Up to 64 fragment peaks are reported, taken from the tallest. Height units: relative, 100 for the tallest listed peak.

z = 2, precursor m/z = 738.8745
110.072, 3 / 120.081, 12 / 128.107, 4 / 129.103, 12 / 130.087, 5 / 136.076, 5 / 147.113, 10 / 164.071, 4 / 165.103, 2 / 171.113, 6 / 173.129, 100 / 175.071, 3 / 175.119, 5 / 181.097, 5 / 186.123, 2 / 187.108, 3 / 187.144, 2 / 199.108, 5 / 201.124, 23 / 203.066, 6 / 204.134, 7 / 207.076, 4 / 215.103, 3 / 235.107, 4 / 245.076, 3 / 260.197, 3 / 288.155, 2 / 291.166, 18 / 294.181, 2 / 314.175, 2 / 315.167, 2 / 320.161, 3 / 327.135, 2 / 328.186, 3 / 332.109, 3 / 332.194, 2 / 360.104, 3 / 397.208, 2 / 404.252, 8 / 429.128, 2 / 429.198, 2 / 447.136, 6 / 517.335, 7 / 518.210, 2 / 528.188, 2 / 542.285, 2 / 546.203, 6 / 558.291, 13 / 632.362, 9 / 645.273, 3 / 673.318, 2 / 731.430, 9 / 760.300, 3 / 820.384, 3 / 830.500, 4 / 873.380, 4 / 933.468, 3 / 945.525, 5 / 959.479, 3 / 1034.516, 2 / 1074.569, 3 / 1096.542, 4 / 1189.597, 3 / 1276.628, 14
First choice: TVSDEDVVDLISGK
Chance of being right: 99%
Runners-up: n/a
Modified residues: none
Chemical formula: C62H105N15O26
Precursor error: -0.7 ppm
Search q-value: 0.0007
Measured neutral mass: 1475.734 Da
Matched peaks: 129.103: y1-H2O; 130.087: y1-NH3; 147.113: y1; 173.129: a2; 175.071: int. SD-CO; 186.123: y2-H2O; 187.108: y2-NH3; 201.124: b2; 203.066: int. SD; 204.134: y2; 215.103: int. DV; 245.076: int. DE; 288.155: b3; 291.166: y3; 328.186: int. VDL; 332.109: int. SDE; 360.104: int. DED; 404.252: y4; 429.198: int. DVVD; 447.136: int. SDED; 517.335: y5; 632.362: y6; 731.430: y7; 830.500: y8; 945.525: y9; 1074.569: y10; 1189.597: y11; 1276.628: y12

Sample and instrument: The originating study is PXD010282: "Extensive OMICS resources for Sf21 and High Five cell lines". Species listed for the study: Spodoptera frugiperda and Trichoplusia ni. Experimental condition: strain: Sf21; material: cells; extract: tryptic peptides, high pH reversed-phase prefractionated; method: MaxQuant Andromeda peak list, HCD FTMS. Cleavage enzyme: trypsin. Processing: isotope clusters collapsed and converted to charge 1; other peaks left as measured.